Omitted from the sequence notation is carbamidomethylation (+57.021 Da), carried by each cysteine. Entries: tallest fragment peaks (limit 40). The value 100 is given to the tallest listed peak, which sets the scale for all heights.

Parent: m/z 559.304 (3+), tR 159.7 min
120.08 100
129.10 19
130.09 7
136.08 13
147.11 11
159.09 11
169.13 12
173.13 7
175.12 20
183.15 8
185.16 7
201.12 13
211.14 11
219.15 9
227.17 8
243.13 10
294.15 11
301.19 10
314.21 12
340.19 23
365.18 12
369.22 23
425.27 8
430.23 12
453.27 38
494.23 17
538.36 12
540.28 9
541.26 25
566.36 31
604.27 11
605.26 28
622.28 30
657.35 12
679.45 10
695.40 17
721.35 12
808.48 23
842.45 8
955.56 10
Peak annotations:
- 147.11: y1 +K
- 294.15: y2 +M(ox)
- 365.18: y3 +A
- 494.23: y4 +E
- 622.28: y5 +Q
- 721.35: y6 +V
- 211.14: b2 +LP
- 453.27: b4 +LE
- 566.36: b5 +I
- 808.48: b7 +LE
- 955.56: b8 +F
- 129.10: y1-H2O
- 130.09: y1-NH3
- 301.19: y3-CH4SO
- 430.23: y4-CH4SO
- 604.27: y5-H2O
- 605.26: y5-NH3
- 657.35: y6-CH4SO
- 183.15: a2
- 538.36: a5
- 227.17: internal IL
- 243.13: internal LE
- 340.19: internal PLE
- 695.40: internal PLEILE
- 120.08: immonium F
Best hit: LPLEILEFVQEAM(ox)K (98%)
Modifications: oxidation on M13; Chemical formula: C77H126N16O23S; Explained intensity: 72%; Bond coverage: 10 of 13; Observed mass: 1674.890 Da

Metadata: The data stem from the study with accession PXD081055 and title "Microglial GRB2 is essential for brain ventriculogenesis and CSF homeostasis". Source organism: Mus musculus. The study asks how loss of the adaptor protein GRB2 in microglia affects brain development and cerebrospinal fluid homeostasis. Whole brains from control (Grb2 fl/fl) mice and hydrocephalic mice with microglia-specific Grb2 deletion (Cx3cr1-Cre Grb2 fl/fl) were compared by label-free proteomics. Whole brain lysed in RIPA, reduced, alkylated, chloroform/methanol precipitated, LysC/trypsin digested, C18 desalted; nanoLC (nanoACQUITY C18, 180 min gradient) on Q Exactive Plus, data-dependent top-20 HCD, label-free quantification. The sample: material: whole brain; genotype: wild type (Grb2 fl/fl control). The peptides result from digestion with trypsin. Mass spectrometer: Q Exactive Plus. Fragmentation method: HCD.